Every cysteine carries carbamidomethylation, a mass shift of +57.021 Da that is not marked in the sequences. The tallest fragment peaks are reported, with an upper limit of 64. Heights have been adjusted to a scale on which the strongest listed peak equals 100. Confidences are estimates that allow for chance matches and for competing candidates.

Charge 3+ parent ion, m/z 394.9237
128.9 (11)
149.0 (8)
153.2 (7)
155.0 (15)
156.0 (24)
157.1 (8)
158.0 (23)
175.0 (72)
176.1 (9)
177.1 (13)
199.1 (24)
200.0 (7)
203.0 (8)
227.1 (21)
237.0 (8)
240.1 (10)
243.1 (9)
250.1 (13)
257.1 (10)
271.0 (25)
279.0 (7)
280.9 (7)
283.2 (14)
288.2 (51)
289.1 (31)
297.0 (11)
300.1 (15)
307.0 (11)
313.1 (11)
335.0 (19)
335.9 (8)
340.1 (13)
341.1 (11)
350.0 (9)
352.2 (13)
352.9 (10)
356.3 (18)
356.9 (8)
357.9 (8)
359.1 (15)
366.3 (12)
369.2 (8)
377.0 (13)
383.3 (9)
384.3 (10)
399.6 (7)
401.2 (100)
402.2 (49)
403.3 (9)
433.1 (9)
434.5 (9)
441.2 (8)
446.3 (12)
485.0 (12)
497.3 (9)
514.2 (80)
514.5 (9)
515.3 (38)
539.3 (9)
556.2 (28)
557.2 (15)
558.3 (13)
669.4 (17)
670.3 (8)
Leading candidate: KQLDALILLR
Certainty: very high, 99%
PTMs: none | Intensity explained: 40% | Bonds covered: 7 of 9 | Protein: Glucose-1-phosphate thymidyltransferase (Tery_1537, Q115K6) | Location: 125-134 | Taxon: Trichodesmium erythraeum
Peaks accounted for:
401.2	y3
514.2	y4
175.0	y1
288.2	y2
556.2	b5
158.0	y1-NH3
669.4	b6
352.2	b3-H2O
240.1	b2-NH3
257.1	b2
243.1	b4 2+
497.3	y4-NH3
350.0	y6 2+
670.3	b6 isotope

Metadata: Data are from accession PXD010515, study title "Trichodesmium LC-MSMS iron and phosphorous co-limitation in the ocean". The sample comes from Trichodesmium erythraeum IMS101. Peptides were generated by digestion with trypsin. The peptides were measured on Orbitrap Fusion. Fragments were measured at unit resolution, so match them within 0.5 m/z.